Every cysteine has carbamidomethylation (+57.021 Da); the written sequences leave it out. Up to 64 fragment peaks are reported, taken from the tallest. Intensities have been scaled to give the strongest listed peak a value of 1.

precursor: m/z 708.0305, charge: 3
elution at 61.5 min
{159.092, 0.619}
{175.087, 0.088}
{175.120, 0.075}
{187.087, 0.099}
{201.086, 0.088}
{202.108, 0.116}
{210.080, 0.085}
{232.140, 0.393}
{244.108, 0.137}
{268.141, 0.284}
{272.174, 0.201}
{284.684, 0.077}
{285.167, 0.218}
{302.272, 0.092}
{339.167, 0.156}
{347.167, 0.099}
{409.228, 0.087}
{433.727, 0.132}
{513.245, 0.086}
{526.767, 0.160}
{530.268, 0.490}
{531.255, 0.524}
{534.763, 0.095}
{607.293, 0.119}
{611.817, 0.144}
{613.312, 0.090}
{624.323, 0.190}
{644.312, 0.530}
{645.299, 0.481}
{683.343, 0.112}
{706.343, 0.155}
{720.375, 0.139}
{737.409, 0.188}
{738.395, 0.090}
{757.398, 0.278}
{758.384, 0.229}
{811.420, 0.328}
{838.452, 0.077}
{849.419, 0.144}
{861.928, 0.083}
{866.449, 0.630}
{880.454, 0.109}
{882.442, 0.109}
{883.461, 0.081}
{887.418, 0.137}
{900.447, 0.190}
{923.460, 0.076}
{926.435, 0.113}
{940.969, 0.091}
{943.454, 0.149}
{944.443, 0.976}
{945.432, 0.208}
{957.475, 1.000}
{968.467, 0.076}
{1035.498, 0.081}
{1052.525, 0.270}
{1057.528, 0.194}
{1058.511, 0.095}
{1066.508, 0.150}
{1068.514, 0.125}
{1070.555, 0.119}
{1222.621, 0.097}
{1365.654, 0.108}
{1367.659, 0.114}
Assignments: y1 at 175.120 | y2 at 232.140 | y5 at 530.268 | y6 at 644.312 | y7 at 757.398 | y8 at 900.447 | y9 at 957.475 | y10 at 1070.555 | y17+++ at 613.312 | b2 at 285.167 | b6 at 624.323 | b7 at 737.409 | b8 at 866.449 | b8++ at 433.727 | b9 at 1052.525 | b9++ at 526.767 | b11 at 1222.621 | b11++ at 611.817 | b12++ at 683.343 | y5-NH3 at 513.245 | y8-H2O at 882.442 | y12-H2O at 1367.659 | y16-H2O++ at 861.928 | b2-NH3 at 268.141 | b6-NH3 at 607.293 | b7-NH3 at 720.375 | b8-NH3 at 849.419 | b9-NH3 at 1035.498 | b16-NH3++ at 880.454 | a8 at 838.452 | internal GE(+14.02) at 201.086 | W immonium at 159.092
Potential peptides: {"QRPGQGLEWIGE(+14.02)INPSNGR": "90%"}
Monoisotopic mass: 2121.0715 Da
Error: -0.9 ppm
Backbone bonds with an ion: 12 of 18
Observed mass: 2121.070 Da
Order taken from the database: Q1-R2, P3-G6, P15-N17

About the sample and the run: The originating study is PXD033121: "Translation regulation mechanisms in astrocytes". The sample comes from Mus musculus. Proteins were subjected to digestion with trypsin. Run on Q Exactive HF, fragmented with HCD.